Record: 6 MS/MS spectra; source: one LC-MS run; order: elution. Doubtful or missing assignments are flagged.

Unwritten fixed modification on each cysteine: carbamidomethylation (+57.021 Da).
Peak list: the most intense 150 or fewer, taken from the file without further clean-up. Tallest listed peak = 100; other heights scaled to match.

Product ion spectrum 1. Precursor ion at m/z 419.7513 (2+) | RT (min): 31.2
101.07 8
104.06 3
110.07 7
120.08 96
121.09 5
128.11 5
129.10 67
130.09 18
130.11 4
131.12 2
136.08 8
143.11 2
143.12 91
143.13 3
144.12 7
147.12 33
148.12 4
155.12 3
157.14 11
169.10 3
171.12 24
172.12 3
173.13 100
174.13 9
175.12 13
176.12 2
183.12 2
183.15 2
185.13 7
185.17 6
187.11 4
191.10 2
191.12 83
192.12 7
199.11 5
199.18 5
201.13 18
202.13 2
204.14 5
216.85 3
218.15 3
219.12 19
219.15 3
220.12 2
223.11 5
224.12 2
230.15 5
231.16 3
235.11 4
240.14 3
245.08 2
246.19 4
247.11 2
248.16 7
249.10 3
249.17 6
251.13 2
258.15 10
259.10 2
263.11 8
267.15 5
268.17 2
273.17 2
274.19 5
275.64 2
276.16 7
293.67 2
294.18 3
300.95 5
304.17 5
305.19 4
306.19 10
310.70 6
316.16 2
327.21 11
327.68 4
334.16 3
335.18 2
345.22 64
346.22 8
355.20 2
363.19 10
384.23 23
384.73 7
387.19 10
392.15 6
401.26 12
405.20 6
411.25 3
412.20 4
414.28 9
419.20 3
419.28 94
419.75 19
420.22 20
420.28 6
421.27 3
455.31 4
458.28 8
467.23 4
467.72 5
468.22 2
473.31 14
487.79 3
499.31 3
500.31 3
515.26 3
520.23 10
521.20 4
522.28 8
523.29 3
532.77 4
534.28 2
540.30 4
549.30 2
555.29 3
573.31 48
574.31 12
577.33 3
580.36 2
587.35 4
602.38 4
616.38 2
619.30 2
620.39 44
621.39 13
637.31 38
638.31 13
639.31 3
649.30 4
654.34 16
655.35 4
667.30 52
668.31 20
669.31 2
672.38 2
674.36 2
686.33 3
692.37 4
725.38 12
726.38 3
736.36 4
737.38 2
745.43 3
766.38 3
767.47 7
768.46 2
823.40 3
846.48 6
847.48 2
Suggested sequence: AFFKPTK
Confidence: almost certain
Peak assignments: 120.08 = immonium F, 121.09 = immonium F isotope, 129.10 = y1-H2O, 130.09 = y1-NH3, 130.11 = y1-H2O isotope, 147.12 = y1, 148.12 = y1 isotope, 191.12 = a2, 192.12 = a2 isotope, 219.12 = b2, 220.12 = b2 isotope, 230.15 = y2-H2O, 248.16 = y2, 310.70 = y5 2+, 327.21 = y3-H2O, 345.22 = y3, 346.22 = y3 isotope, 384.23 = y6 2+, 384.73 = y6 2+ isotope, 419.75 = parent 2+, 455.31 = y4-H2O, 473.31 = y4, 602.38 = y5-H2O, 620.39 = y5, 621.39 = y5 isotope

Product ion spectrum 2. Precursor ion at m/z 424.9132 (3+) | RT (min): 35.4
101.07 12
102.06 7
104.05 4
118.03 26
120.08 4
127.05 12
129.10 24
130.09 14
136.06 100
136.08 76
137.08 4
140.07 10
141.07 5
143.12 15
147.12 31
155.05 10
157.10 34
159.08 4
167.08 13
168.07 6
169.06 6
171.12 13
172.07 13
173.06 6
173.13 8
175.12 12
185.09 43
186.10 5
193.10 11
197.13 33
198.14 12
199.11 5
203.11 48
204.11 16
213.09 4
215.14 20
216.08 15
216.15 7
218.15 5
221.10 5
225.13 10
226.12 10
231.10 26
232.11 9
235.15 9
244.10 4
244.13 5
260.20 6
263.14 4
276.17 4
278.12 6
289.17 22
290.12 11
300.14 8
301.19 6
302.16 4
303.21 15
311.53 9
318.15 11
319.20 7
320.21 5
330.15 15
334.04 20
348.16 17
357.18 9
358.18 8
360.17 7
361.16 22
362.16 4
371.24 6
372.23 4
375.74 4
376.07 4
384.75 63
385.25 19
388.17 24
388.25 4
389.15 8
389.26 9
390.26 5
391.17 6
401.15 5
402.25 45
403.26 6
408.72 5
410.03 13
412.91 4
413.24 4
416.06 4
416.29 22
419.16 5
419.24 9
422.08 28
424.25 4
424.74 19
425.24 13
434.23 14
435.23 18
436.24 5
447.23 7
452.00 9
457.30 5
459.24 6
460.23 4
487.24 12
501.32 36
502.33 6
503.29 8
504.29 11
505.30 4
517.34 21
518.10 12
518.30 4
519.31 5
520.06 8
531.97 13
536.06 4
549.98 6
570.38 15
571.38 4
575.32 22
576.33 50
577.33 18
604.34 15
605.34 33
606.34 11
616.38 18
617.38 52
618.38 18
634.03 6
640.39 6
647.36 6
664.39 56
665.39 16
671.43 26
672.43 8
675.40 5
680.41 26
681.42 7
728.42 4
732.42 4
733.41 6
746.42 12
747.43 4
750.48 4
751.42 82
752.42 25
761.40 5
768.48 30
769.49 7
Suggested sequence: QGGYVPTIRPGK
Confidence: almost certain
Peak assignments: 101.07 = a1, 129.10 = y1-H2O, 130.09 = y1-NH3, 136.08 = immonium Y, 137.08 = immonium Y isotope, 147.12 = y1, 169.06 = b2-NH3, 301.19 = y3, 375.74 = y7-H2O 2+, 384.75 = y7 2+, 385.25 = y7 2+ isotope, 388.17 = b4-H2O, 389.15 = b4-NH3, 419.24 = parent-NH3 3+, 457.30 = y4, 487.24 = b5-H2O, 570.38 = y5, 571.38 = y5 isotope, 671.43 = y6, 672.43 = y6 isotope, 750.48 = y7-H2O, 768.48 = y7, 769.49 = y7 isotope

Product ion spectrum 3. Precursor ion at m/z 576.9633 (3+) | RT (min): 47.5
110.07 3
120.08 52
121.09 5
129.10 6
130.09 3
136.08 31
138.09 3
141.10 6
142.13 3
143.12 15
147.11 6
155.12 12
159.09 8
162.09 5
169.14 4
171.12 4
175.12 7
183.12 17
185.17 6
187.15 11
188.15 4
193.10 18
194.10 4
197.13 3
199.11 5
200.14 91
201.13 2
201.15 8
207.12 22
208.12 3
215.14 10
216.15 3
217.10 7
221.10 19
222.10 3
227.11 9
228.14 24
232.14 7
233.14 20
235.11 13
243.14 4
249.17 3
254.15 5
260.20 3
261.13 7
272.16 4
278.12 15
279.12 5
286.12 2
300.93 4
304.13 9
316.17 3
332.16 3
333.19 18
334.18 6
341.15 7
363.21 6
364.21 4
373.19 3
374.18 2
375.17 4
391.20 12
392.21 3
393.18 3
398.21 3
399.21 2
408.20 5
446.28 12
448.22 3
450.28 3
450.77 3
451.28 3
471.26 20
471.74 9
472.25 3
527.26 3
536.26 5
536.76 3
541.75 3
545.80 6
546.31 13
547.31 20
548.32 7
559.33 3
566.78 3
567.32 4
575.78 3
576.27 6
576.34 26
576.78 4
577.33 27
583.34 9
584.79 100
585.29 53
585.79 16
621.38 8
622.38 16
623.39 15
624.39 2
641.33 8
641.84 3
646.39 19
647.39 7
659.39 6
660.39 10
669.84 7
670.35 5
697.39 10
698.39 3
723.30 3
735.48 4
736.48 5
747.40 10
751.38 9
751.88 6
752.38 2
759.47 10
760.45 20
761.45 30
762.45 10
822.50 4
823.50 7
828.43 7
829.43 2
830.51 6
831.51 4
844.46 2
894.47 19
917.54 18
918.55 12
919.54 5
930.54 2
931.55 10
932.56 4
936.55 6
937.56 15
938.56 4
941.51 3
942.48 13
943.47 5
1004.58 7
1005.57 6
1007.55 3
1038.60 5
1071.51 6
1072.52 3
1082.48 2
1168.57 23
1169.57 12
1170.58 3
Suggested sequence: NLYGLPENMNHITGR
Confidence: almost certain
Peak assignments: 110.07 = immonium H, 136.08 = immonium Y, 175.12 = y1, 200.14 = a2, 201.15 = a2 isotope, 228.14 = b2, 232.14 = y2, 254.15 = internal-ITG-H2O, 272.16 = internal-ITG, 333.19 = y3, 334.18 = internal-LYG, 341.15 = internal-PEN, 363.21 = a3, 373.19 = b3-H2O, 391.20 = b3, 392.21 = b3 isotope, 446.28 = y4, 448.22 = b4, 471.74 = y8 2+, 472.25 = y8 2+ isotope, 527.26 = y9-H2O 2+, 536.26 = y9 2+, 536.76 = y9 2+ isotope, 583.34 = y5, 584.79 = y10 2+, 585.29 = y10 2+ isotope, 585.79 = y10 2+ 2nd isotope, 641.33 = y11 2+, 641.84 = y11 2+ isotope, 669.84 = y12 2+, 670.35 = y12 2+ isotope, 697.39 = y6, 698.39 = y6 isotope, 723.30 = internal-PENMNH, 751.38 = y13 2+, 751.88 = y13 2+ isotope, 752.38 = y13 2+ 2nd isotope, 828.43 = y7, 829.43 = y7 isotope, 942.48 = y8, 943.47 = y8 isotope, 1071.51 = y9, 1072.52 = y9 isotope, 1168.57 = y10, 1169.57 = y10 isotope, 1170.58 = y10 2nd isotope
Probable co-eluting peptide: FSSAIVTLGEK (2+, m/z 576.33): 147.11 = y1, 235.11 = b2, 393.18 = b4, 547.31 = y5, 646.39 = y6, 759.47 = y7, 830.51 = y8, 917.54 = y9, 1004.58 = y10

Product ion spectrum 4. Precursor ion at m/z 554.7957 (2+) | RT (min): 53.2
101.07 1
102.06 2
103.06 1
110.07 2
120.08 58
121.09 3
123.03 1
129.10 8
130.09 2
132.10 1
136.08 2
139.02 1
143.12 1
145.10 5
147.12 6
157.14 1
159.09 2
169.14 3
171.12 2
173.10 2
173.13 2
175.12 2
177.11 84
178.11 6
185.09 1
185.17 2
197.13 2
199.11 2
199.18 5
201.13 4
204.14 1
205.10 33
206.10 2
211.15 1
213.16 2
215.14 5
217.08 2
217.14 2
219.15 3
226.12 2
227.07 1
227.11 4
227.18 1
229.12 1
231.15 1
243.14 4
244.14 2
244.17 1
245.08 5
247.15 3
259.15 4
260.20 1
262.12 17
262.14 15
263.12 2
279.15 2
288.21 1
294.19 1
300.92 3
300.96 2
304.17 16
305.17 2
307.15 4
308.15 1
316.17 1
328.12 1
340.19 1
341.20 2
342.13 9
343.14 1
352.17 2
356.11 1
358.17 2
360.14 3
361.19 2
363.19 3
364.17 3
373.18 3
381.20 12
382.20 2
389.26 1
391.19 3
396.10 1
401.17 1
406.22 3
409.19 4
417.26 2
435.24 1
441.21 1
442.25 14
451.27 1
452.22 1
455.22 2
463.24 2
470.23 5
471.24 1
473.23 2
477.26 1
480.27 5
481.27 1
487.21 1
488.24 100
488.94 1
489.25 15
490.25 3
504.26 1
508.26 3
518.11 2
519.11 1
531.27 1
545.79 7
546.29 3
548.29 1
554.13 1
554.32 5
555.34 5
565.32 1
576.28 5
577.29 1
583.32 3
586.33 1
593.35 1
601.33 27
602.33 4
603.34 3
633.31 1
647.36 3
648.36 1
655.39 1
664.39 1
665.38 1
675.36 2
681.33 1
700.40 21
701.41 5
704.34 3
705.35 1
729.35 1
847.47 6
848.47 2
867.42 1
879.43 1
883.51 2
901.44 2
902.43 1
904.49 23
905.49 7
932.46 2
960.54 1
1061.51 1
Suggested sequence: GFGFVIPEDK
Confidence: almost certain
Peak assignments: 102.06 = immonium E, 120.08 = immonium F, 121.09 = immonium F isotope, 129.10 = y1-H2O, 130.09 = y1-NH3, 147.12 = y1, 177.11 = a2, 178.11 = a2 isotope, 185.17 = internal-VI-CO, 199.11 = internal-PE-CO, 205.10 = b2, 206.10 = b2 isotope, 211.15 = internal-IP, 213.16 = internal-VI, 217.08 = internal-ED-CO, 219.15 = internal-FV-CO, 227.07 = internal-ED-H2O, 227.11 = internal-PE, 244.14 = y2-H2O, 245.08 = internal-ED, 247.15 = internal-FV, 262.12 = b3, 262.14 = y2, 304.17 = internal-GFV, 305.17 = internal-GFV isotope, 340.19 = internal-IPE, 342.13 = internal-PED, 343.14 = internal-PED isotope, 352.17 = internal-FGF, 373.18 = y3-H2O, 381.20 = a4, 382.20 = a4 isotope, 391.19 = y3, 409.19 = b4, 417.26 = internal-GFVI, 455.22 = internal-IPED, 470.23 = y4-H2O, 471.24 = y4-H2O isotope, 480.27 = a5, 481.27 = a5 isotope, 488.24 = y4, 489.25 = y4 isotope, 490.25 = y4 2nd isotope, 508.26 = b5, 545.79 = parent-H2O 2+, 546.29 = parent-H2O 2+ isotope, 583.32 = y5-H2O, 601.33 = y5, 602.33 = y5 isotope, 700.40 = y6, 701.41 = y6 isotope, 847.47 = y7, 848.47 = y7 isotope, 904.49 = y8, 905.49 = y8 isotope

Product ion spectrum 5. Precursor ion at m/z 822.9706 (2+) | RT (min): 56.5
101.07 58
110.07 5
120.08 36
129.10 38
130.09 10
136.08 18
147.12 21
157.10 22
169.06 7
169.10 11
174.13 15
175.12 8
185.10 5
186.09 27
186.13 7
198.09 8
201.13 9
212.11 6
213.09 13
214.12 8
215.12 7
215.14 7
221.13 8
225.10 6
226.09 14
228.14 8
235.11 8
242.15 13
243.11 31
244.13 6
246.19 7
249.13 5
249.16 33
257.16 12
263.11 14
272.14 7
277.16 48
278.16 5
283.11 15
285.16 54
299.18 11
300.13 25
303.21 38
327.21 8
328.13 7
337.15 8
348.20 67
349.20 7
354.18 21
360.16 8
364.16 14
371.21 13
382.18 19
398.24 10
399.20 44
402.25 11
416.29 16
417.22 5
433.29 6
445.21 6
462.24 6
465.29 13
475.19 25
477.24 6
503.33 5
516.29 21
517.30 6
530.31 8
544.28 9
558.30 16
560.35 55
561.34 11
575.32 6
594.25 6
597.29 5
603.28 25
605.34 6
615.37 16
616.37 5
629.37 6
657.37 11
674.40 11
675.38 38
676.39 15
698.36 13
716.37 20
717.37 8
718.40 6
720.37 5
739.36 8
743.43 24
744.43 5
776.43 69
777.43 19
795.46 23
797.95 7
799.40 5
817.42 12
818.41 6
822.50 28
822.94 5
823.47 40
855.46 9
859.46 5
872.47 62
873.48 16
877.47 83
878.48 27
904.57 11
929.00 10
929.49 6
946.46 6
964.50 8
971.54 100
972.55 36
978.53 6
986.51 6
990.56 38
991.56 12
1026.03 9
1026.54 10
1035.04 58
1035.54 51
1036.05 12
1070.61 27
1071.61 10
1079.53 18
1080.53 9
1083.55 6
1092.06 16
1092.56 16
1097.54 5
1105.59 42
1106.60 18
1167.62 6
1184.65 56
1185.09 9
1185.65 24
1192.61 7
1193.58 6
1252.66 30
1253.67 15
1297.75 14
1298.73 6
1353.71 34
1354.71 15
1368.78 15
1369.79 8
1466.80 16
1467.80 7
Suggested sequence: LYALNVVEQVNGGLR
Confidence: almost certain
Peak assignments: 101.07 = immonium Q, 136.08 = immonium Y, 175.12 = y1, 228.14 = internal-GGL, 249.16 = a2, 277.16 = b2, 278.16 = b2 isotope, 299.18 = internal-ALN, 327.21 = internal-LNV, 348.20 = b3, 349.20 = b3 isotope, 398.24 = internal-ALNV, 399.20 = internal-QVNG, 402.25 = y4, 462.24 = internal-YALN, 516.29 = y5, 517.30 = y5 isotope, 558.30 = b5-NH3, 575.32 = b5, 615.37 = y6, 657.37 = b6-NH3, 674.40 = b6, 743.43 = y7, 744.43 = y7 isotope, 872.47 = y8, 971.54 = y9, 972.55 = y9 isotope, 1070.61 = y10, 1071.61 = y10 isotope, 1167.62 = y11-NH3, 1184.65 = y11, 1185.65 = y11 isotope, 1297.75 = y12, 1368.78 = y13

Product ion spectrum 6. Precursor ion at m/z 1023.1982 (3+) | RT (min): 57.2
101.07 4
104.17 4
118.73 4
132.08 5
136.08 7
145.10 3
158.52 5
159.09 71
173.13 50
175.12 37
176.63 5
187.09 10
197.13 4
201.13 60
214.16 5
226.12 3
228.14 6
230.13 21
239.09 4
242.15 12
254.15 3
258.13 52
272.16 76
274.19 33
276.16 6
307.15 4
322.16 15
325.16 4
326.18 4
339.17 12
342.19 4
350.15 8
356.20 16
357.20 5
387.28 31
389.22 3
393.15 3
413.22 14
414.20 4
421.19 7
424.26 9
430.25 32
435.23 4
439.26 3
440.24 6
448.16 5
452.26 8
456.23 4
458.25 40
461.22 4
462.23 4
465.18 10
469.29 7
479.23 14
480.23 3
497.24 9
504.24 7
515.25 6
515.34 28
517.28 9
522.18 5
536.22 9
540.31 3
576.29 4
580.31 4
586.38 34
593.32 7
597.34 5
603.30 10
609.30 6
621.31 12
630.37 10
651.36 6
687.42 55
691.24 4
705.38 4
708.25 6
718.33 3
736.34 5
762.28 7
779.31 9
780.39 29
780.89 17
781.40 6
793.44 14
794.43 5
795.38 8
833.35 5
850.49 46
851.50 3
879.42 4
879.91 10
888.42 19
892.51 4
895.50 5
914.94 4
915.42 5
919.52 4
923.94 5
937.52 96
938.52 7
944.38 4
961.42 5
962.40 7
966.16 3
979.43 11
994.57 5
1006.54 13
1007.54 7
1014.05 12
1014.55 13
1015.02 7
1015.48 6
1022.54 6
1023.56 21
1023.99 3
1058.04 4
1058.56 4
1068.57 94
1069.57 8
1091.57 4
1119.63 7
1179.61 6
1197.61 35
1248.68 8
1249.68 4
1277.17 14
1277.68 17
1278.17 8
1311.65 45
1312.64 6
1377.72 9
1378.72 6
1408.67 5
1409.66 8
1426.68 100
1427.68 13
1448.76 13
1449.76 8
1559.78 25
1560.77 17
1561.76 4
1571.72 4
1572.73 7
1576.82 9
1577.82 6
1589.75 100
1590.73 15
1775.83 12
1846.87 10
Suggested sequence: TAGPSTPVEITGLNAVPQAGDHFVVFADEK
Confidence: about even
Peak assignments: 101.07 = immonium Q, 145.10 = a2, 187.09 = y3-H2O 2+, 276.16 = y2, 414.20 = b5, 462.23 = y4, 497.24 = b6-H2O, 515.25 = b6, 609.30 = y5, 780.39 = y14 2+, 780.89 = y14 2+ isotope, 1058.04 = y20 2+, 1091.57 = y9, 1277.17 = y24 2+, 1277.68 = y24 2+ isotope, 1278.17 = y24 2+ 2nd isotope, 1559.78 = y14, 1560.77 = y14 isotope, 1561.76 = y14 2nd isotope
Probable co-eluting peptide: TVAWYDNEMSYTAQLVR (2+, m/z 1024.00): 175.12 = y1, 201.13 = b2, 272.16 = b3, 274.19 = y2, 387.28 = y3, 458.25 = b4, 515.34 = y4, 586.38 = y5, 621.31 = b5, 687.42 = y6, 736.34 = b6, 850.49 = y7, 937.52 = y8, 979.43 = b8, 1068.57 = y9, 1197.61 = y10, 1311.65 = y11, 1426.68 = y12, 1589.75 = y13, 1775.83 = y14, 1846.87 = y15

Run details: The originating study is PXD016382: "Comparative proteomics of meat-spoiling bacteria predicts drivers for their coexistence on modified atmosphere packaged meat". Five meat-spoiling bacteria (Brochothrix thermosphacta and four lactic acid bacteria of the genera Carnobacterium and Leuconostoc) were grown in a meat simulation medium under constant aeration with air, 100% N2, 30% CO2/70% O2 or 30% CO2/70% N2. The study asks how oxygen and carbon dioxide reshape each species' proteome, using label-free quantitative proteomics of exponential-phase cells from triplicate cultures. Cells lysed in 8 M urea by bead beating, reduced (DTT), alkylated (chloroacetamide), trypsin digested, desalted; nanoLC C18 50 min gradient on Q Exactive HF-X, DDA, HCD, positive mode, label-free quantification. Sample details: material: bacterial cells; medium: meat simulation medium; time: exponential growth phase. Enzyme used for proteolysis: trypsin. Tandem mass spectra were obtained on Q Exactive HF-X by means of HCD fragmentation.